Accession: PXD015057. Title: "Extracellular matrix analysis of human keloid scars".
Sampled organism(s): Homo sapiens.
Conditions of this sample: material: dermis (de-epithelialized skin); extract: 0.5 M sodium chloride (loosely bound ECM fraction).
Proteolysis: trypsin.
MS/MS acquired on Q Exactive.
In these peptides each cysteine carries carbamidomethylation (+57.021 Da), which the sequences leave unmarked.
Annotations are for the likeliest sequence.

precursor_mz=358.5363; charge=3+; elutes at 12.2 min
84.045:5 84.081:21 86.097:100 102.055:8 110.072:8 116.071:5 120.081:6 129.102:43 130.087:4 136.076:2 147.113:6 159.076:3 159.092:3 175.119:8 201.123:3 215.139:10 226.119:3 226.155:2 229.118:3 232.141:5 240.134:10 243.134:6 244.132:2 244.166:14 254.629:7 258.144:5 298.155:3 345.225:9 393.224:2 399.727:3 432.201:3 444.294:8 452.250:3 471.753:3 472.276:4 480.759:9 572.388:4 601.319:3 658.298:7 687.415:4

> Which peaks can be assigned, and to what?
175.119: y1 +R | 232.141: y2 +G | 345.225: y3 +L | 444.294: y4 +V | 572.388: y5 +K | 687.415: y6 +D | 452.250: y8^2 +SE | 480.759: y9^2 +G | 258.144: b3 +LGS | 399.727: y7-H2O^2 | 471.753: y9-H2O^2 | 240.134: b3-H2O | 244.132: internal DK | 84.045: immonium E-H2O | 84.081: immonium K-NH3 | 86.097: immonium L/I | 102.055: immonium E

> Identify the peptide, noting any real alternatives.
{"LGSEDKVLGR": "secure"}

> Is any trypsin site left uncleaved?
Yes, 1; the enzyme did not cut after K6.